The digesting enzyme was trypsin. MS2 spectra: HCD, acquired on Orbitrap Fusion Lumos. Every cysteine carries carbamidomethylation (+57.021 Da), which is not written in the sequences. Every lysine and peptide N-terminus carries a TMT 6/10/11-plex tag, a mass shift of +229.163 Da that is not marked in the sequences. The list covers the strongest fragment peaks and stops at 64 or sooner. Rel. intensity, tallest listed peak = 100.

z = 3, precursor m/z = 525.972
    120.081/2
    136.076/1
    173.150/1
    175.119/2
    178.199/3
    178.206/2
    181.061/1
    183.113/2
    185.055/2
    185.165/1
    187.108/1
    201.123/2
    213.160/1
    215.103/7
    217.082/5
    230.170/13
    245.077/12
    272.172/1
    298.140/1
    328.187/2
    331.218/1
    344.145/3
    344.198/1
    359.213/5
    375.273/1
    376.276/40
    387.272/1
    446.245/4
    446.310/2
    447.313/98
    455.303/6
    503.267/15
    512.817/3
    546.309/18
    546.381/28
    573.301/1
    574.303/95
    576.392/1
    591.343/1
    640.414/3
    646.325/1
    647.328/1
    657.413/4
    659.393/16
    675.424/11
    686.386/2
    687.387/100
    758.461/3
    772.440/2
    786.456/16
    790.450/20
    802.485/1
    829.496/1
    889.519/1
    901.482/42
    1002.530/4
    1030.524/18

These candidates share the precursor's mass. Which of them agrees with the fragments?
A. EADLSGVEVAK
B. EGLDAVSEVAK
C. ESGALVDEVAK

ESGALVDEVAK, candidate C. Matches among the b and y ions: 7 for A, 7 for B and 14 for C.

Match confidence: 0.99
What each peak is:
376.276,y1
447.313,y2
546.381,y3
675.424,y4
790.450,y5
889.519,y6
359.213,b1
446.245,b2
503.267,b3
574.303,b4
687.387,b5
786.456,b6
901.482,b7
1030.524,b8
657.413,y4-H2O
772.440,y5-H2O
331.218,a1
546.309,a4
659.393,a5
758.461,a6
1002.530,a8
185.165,internal LV-CO
187.108,internal VD-CO
213.160,internal LV
215.103,internal VD
217.082,internal DE-CO
245.077,internal DE
328.187,internal LVD
344.145,internal VDE
230.170,cleaved tag